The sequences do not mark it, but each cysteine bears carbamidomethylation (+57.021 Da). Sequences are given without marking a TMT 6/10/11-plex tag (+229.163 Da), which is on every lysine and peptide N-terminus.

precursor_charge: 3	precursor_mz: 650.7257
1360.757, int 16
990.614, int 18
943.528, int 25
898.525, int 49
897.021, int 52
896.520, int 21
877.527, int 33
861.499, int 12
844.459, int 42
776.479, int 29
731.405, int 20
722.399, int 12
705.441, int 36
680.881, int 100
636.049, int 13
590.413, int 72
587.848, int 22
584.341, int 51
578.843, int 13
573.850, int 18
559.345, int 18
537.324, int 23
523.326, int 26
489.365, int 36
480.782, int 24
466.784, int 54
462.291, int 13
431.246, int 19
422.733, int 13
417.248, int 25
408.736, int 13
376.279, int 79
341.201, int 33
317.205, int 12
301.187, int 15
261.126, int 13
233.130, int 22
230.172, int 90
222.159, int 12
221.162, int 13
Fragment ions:
376.279  y1 +K
489.365  y2 +L
590.413  y3 +T
705.441  y4 +D
776.479  y5 +A
877.527  y6 +T
990.614  y7 +L
317.205  b1 +S
301.187  b3^2 +QR
431.246  b5^2 +PY
480.782  b6^2 +V
537.324  b7^2 +L
587.848  b8^2 +T
1360.757  b10 +AD
680.881  b10^2
731.405  b11^2 +T
584.341  b3-17
341.201  b4-17^2
844.459  b5-17
422.733  b5-17^2
943.528  b6-17
578.843  b8-18^2
722.399  b11-18^2
233.130  internal PY-28
261.126  internal PY
230.172  whole tag
Top candidate: SQRPYVLTADTLK
P(correct): 99%
Modified residues: only the fixed ones | Elemental formula: C82[13C]8H150N20[15N]2O25 | Monoisotopic mass: 1949.1352 Da | Error: +10.3 ppm | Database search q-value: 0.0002 | Protein: Collagen alpha-3(VI) chain (Col6a3, E9PWQ3) | Residues the ladder does not order: Q2-R3, P4-Y5

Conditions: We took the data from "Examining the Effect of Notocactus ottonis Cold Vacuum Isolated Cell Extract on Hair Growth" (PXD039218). The sample: organism: Mus musculus; material: skin; treatment: vehicle (propylene glycol, ethanol, water); time: 1 week; fraction: 4. Digestion of the proteins employed trypsin. For these measurements the instrument was Q Exactive and fragmentation was done by HCD.